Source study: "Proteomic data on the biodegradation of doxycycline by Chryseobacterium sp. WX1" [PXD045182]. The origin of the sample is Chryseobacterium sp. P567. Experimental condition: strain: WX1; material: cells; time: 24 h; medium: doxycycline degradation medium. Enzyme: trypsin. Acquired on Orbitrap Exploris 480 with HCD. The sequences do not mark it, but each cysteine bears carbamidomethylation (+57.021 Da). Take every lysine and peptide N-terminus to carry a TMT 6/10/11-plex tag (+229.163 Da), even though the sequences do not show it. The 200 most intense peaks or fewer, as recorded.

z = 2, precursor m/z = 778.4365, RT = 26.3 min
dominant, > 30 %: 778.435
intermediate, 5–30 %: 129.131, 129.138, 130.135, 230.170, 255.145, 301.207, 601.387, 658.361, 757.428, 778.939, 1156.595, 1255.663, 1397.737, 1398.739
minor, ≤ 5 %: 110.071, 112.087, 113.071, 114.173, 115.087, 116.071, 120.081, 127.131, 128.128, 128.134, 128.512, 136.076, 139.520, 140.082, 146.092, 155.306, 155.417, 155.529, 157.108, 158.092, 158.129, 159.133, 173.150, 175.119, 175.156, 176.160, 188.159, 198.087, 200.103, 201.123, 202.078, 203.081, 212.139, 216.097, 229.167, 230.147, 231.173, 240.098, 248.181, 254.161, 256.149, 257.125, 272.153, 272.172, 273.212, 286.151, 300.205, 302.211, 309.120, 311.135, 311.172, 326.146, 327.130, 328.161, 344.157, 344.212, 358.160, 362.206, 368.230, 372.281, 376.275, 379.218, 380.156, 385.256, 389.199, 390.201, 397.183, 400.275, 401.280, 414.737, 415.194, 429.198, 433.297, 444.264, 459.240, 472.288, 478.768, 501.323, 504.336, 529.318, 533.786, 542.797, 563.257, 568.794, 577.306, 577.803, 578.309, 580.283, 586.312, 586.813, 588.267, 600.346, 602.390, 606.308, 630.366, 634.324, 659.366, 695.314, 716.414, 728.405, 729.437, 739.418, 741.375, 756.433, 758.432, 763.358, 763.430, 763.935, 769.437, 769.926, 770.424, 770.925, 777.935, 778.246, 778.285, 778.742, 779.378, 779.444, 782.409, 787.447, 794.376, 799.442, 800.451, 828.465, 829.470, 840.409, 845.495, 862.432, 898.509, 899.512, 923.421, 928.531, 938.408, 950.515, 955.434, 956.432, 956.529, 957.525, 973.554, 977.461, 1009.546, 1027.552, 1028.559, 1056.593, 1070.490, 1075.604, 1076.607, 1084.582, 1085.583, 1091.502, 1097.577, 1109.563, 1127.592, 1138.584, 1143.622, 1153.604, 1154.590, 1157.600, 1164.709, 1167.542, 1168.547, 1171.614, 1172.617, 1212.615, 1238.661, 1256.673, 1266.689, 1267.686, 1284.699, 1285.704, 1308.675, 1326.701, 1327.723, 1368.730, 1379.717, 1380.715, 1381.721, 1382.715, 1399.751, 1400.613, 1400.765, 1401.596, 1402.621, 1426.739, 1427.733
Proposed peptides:
1. AVEEVAQQSLPR	99%
Modified residues: only the fixed ones
Monoisotopic mass: 1554.8569 Da
Intensity explained: 76%
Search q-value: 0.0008
Neutral mass: 1554.858 Da
Order taken from the database: none
Fragment matches:
y(1) +R: 175.12
y(2) +P: 272.17
y(3) +L: 385.26
y(4) +S: 472.29
y(5) +Q: 600.35
y(6) +Q: 728.41
y(7) +A: 799.44
y(8) +V: 898.51
y(9) +E: 1027.55
y(10) +E: 1156.60
y(11) +V: 1255.66
b(1) +A: 301.21
b(2) +V: 400.28
b(3) +E: 529.32
b(4) +E: 658.36
b(5) +V: 757.43
b(6) +A: 828.47
b(7) +Q: 956.53
b(8) +Q: 1084.58
b(9) +S: 1171.61
b(10) +L: 1284.70
y(1)-H2O: 157.11
y(1)-NH3: 158.09
y(2)-H2O: 254.16
y(2)-NH3: 255.15
y(3)-NH3: 368.23
y(7)-NH3: 782.41
y(9)-H2O: 1009.55
y(10)-H2O: 1138.58
b(5)-H2O: 739.42
b(9)-H2O: 1153.60
b(9)-NH3: 1154.59
b(10)-H2O: 1266.69
a(1): 273.21
a(2): 372.28
a(3): 501.32
a(4): 630.37
a(5): 729.44
a(7): 928.53
a(8): 1056.59
a(9): 1143.62
precursor-H2O++: 769.44
precursor-NH3++: 769.93
precursor++: 778.44
internal QS-H2O: 198.09
internal AQ: 200.10
internal SL: 201.12
internal QS: 216.10
internal QQ: 257.13
internal QQS-H2O: 326.15
internal AQQ: 328.16
internal QQS: 344.16
internal VEE: 358.16
internal AQQS: 415.19
internal EEVA: 429.20
immonium R-NH3: 112.09
intact tag: 230.17
reporter ion: 127.13
reporter ion: 128.13
reporter ion: 128.13
reporter ion: 129.13
reporter ion: 129.14
reporter ion: 130.14
intact tag 13C: 231.17
y(2)-NH3 13C: 256.15
b(1) 13C: 302.21
b(2) 13C: 401.28
b(4) 13C: 659.37
b(5) 13C: 758.43
precursor-NH3++ 13C: 770.42
precursor-NH3++ 13C2: 770.93
precursor++ 13C: 778.94
precursor++ 13C2: 779.44
y(7) 13C: 800.45
b(6) 13C: 829.47
y(8) 13C: 899.51
b(7) 13C: 957.53
y(9) 13C: 1028.56
b(8) 13C: 1085.58
y(10) 13C: 1157.60
b(9) 13C: 1172.62
y(11) 13C: 1256.67
b(10)-H2O 13C: 1267.69
b(10) 13C: 1285.70